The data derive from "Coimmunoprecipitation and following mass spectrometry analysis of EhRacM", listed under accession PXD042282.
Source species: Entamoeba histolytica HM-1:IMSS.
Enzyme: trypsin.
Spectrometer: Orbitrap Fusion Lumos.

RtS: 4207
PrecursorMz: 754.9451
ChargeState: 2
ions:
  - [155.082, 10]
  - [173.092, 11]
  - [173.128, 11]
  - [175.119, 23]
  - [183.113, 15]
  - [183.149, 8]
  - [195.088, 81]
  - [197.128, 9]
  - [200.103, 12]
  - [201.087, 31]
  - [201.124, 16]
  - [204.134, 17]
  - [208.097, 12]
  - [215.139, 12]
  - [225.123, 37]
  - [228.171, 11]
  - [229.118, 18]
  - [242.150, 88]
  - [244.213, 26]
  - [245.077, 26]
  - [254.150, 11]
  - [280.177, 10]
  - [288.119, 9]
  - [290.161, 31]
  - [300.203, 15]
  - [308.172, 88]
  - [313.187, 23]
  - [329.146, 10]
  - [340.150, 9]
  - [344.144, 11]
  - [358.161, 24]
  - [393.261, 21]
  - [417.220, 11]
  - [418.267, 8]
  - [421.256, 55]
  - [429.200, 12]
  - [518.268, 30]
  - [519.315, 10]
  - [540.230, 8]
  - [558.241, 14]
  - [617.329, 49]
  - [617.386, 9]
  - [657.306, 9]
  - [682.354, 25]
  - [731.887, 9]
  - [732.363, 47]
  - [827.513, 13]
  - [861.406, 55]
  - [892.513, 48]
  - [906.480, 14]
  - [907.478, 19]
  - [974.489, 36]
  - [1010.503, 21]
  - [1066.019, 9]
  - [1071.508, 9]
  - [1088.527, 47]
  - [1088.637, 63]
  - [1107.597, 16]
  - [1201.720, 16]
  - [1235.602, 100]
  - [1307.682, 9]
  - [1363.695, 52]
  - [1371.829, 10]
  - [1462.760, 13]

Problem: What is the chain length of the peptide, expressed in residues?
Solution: 14 residues long.

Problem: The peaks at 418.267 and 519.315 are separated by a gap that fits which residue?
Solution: Gap of 101.048 observed, consistent with residue mass 101.048 for threonine (T).

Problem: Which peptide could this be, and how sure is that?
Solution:
1) HGIIPVPLYTTLGK (firm, 99%)

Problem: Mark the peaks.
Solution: 195.088 [b2] | 204.134 [y2] | 280.177 [a3] | 290.161 [b3-H2O] | 308.172 [b3] | 393.261 [a4] | 418.267 [y4] | 421.256 [b4] | 519.315 [y5] | 827.513 [b8] | 892.513 [y8] | 1088.637 [y10] | 1201.720 [y11] | 1371.829 [y13]
Looks chimeric with: IQAELDEVKFNLEDVTNQR (3+, m/z 754.38): 175.119 [y1] | 242.150 [b2] | 313.187 [b3] | 417.220 [y3] | 518.268 [y4] | 732.363 [y6] | 861.406 [y7] | 974.489 [y8] | 1088.527 [y9] | 1235.602 [y10] | 1363.695 [y11] | 1462.760 [y12]